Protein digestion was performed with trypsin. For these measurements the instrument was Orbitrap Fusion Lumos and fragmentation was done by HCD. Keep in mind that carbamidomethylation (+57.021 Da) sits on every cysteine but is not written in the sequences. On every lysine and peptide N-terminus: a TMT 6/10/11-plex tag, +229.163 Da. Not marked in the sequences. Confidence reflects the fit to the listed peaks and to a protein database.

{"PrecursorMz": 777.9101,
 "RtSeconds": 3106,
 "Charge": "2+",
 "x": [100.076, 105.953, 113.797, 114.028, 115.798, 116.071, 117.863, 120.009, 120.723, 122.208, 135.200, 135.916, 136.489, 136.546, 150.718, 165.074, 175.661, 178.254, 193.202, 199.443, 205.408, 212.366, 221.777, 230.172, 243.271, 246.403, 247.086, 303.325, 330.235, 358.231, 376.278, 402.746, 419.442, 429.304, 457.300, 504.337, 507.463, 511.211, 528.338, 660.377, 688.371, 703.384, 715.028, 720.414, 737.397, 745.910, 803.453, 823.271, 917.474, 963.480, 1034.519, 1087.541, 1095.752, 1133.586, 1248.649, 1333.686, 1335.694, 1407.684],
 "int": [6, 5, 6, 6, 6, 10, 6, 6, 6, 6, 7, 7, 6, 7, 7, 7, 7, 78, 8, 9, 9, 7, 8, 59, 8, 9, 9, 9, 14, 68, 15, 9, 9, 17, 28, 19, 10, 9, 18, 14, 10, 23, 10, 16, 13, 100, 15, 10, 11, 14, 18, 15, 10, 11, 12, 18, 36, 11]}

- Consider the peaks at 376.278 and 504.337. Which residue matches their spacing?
  The gap amounts to 128.059; the matching residue is glutamine (Q) at residue mass 128.059.

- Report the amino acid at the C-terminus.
  K, that is, lysine.

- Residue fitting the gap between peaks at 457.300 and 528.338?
  Here the gap is 71.038, a match for alanine (A) with its residue mass of 71.037.

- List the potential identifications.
    QVACM[Oxidation]SEQK: 0.99

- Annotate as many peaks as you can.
  y1 = 376.28; y2 = 504.34; y4 = 720.41; b1 = 358.23; b2 = 457.30; b3 = 528.34; b4 = 688.37; y4-17 = 703.38; y5-64 = 803.45; y6-64 = 963.48; y7-64 = 1034.52; y8-64 = 1133.59; a1 = 330.24; a2 = 429.30; a4 = 660.38; p-64^2+ = 745.91; cleaved tag = 230.17

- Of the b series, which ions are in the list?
  b1, b2, b3 and b4.

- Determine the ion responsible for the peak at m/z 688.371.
  The peak at m/z 688.371 is assigned to b4, which represents the first 4 residues (QVAC), charge 1+.

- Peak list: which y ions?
  y1, y2 and y4.